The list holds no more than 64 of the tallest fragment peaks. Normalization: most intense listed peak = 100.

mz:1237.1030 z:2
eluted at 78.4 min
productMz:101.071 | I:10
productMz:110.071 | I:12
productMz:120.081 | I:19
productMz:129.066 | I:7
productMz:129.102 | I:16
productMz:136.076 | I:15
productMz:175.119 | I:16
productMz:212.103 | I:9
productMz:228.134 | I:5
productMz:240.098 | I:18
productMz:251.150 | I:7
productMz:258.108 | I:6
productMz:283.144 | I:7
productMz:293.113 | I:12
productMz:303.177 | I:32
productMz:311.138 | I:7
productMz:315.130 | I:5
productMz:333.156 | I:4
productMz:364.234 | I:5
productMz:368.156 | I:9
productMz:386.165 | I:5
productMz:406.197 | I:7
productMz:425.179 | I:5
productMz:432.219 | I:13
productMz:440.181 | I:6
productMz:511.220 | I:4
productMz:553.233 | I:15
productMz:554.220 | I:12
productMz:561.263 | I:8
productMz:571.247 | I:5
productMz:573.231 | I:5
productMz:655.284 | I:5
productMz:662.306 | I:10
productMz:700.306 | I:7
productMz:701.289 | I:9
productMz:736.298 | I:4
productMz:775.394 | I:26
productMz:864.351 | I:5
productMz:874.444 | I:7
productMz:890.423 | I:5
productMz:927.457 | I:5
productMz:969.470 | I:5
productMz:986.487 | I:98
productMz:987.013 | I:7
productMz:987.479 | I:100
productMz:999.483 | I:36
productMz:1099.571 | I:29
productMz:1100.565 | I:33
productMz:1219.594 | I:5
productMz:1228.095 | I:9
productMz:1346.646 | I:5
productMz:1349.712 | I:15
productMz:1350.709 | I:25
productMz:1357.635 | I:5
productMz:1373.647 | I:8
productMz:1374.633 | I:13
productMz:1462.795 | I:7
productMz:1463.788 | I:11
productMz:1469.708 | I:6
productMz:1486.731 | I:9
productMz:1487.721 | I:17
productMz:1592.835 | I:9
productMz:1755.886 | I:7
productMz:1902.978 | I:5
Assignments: 101.071 (imm Q), 110.071 (imm H), 120.081 (imm F), 136.076 (imm Y), 175.119 (y(1)), 240.098 (b(2)-H2O), 251.150 (internal-LH), 258.108 (b(2)), 283.144 (internal-FY-CO), 293.113 (internal-YE), 303.177 (y(2)), 311.138 (internal-FY), 333.156 (internal-NAF), 364.234 (internal-ILH), 368.156 (b(3)-H2O), 386.165 (b(3)), 406.197 (internal-YEI), 432.219 (y(3)), 440.181 (internal-FYE), 511.220 (internal-AFYE), 553.233 (b(5)-H2O), 554.220 (b(5)-NH3), 561.263 (y(4)), 571.247 (b(5)), 662.306 (y(5)), 700.306 (b(6)-H2O), 701.289 (b(6)-NH3), 775.394 (y(6)), 864.351 (b(7)-NH3), 890.423 (y(7)), 969.470 (y(8)-H2O), 987.479 (y(8)), 1100.565 (y(9)), 1219.594 (y(10)-H2O), 1228.095 (prec-H2O^2+), 1350.709 (y(11)), 1373.647 (b(11)), 1463.788 (y(12)), 1469.708 (b(12)-NH3), 1486.731 (b(12)), 1592.835 (y(13)), 1755.886 (y(14)), 1902.978 (y(15))
Peptide candidates:
1. EQQNAFYEILHLPN[Deamidated]LTEEQR - fairly high
Error: -0.3 ppm | Matched intensity: 64% | Backbone bonds with an ion: 16 of 19 | Protein: Immunoglobulin G-binding protein A (spa, P38507) | Residues: 277-296 | Measured neutral mass: 2472.191 Da | Order taken from the database: E1-Q2, N4-A5, L10-H11

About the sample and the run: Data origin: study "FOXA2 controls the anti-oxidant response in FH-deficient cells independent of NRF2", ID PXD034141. Sample: Mus musculus. Recorded for this sample: strain: Fh1fl/fl cell line; material: cells; genotype: wild type (Fh1 floxed); time: 48 hours culture; extract: RIME immunoprecipitation, on-bead tryptic digest. enzyme=trypsin. The measurements used Q Exactive HF as the mass spectrometer and HCD for fragmentation.